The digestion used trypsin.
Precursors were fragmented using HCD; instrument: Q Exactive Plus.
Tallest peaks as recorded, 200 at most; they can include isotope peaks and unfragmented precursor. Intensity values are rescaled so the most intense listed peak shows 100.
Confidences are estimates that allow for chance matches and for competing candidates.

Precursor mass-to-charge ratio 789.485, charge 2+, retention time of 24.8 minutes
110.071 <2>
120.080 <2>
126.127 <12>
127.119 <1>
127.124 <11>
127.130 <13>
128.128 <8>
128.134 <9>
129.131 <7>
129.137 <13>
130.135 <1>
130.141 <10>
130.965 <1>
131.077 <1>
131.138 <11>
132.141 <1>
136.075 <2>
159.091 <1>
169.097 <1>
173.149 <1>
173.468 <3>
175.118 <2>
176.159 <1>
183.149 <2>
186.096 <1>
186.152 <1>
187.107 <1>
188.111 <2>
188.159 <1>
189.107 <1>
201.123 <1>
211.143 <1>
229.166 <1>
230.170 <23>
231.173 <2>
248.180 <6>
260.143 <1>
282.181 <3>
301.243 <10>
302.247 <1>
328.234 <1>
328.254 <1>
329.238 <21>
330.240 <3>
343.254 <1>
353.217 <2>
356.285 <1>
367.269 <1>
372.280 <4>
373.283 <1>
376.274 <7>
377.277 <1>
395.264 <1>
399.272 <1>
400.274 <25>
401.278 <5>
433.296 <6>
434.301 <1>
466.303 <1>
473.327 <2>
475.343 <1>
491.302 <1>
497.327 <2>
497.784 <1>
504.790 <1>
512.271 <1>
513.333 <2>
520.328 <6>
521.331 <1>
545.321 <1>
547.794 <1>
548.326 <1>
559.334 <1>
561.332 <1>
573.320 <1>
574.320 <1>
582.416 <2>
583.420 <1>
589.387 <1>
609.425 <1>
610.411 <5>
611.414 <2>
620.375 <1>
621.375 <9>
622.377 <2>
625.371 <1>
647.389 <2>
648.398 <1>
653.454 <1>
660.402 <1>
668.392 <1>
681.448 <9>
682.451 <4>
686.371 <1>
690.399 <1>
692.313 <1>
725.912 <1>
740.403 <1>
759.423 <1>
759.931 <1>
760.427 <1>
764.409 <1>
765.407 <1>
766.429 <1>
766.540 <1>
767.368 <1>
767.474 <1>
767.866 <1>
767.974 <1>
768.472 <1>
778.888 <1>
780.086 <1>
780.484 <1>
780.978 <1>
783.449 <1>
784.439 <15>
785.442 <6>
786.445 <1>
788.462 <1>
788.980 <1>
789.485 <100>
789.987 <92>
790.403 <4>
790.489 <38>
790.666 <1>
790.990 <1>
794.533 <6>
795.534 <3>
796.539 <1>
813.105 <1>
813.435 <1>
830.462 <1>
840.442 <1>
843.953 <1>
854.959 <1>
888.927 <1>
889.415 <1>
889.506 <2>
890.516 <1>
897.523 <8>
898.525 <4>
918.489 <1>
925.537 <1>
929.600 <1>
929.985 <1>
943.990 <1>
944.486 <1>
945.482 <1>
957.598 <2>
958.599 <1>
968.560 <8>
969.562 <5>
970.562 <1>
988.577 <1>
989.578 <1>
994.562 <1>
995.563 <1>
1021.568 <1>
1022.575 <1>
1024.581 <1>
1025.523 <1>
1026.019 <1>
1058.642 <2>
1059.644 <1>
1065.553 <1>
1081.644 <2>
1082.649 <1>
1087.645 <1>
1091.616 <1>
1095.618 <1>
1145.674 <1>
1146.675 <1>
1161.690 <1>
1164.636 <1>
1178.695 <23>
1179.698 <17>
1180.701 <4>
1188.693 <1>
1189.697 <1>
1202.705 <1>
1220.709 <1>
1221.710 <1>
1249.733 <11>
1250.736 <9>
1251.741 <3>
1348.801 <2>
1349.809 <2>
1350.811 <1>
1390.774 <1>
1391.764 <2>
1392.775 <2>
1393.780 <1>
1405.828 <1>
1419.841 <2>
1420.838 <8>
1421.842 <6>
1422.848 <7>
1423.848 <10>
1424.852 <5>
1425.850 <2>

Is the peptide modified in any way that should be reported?
Yes, this peptide carries a TMT 6/10/11-plex tag on the N-terminus and a TMT 6/10/11-plex tag on K11.

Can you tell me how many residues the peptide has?
It contains 11 residues.

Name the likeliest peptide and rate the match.
1) [TMT6plex]-VAPIAIYTSGK[TMT6plex]: 0.99

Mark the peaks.
376.27: y1; 433.30: y2; 520.33: y3; 621.38: y4; 784.44: y5; 897.52: y6; 968.56: y7; 1081.64: y8; 1178.70: y9; 1249.73: y10; 625.37: y10^2; 329.24: b1; 400.27: b2; 497.33: b3; 610.41: b4; 681.45: b5; 794.53: b6; 957.60: b7; 1058.64: b8; 1145.67: b9; 1202.71: b10; 766.43: y5-18; 301.24: a1; 372.28: a2; 582.42: a4; 653.45: a5; 766.54: a6; 929.60: a7; 780.48: precursor-18^2; 780.98: precursor-17^2; 789.49: precursor^2; 169.10: internal-AP; 183.15: internal-PI-28; 211.14: internal-PI; 282.18: internal-API; 353.22: internal-APIA; 395.26: internal-PIAI; 136.08: imm(Y); 230.17: intact tag; 126.13: reporter; 127.12: reporter; 127.12: reporter; 127.13: reporter; 128.13: reporter; 128.13: reporter; 129.13: reporter; 129.14: reporter; 130.14: reporter; 130.14: reporter; 131.14: reporter; 132.14: reporter 13C; 231.17: intact tag 13C; 302.25: a1 13C; 330.24: b1 13C; 373.28: a2 13C; 377.28: y1 13C; 401.28: b2 13C; 434.30: y2 13C; 521.33: y3 13C; 583.42: a4 13C; 611.41: b4 13C; 622.38: y4 13C; 682.45: b5 13C; 785.44: y5 13C; 786.45: y5 13C2; 789.99: precursor^2 13C; 790.49: precursor^2 13C2; 790.99: precursor^2 13C3; 795.53: b6 13C; 796.54: b6 13C2; 898.53: y6 13C; 958.60: b7 13C; 969.56: y7 13C; 970.56: y7 13C2; 1059.64: b8 13C; 1082.65: y8 13C; 1146.68: b9 13C; 1179.70: y9 13C; 1180.70: y9 13C2; 1250.74: y10 13C; 1251.74: y10 13C2

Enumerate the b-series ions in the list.
b1, b2, b3, b4, b5, b6, b7, b8, b9 and b10.

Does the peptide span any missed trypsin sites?
Missed sites: 0.

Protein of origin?
DNA replication licensing factor MCM5 (CTHT_0028550, G0S7R5, Chaetomium thermophilum), residues 385 to 395.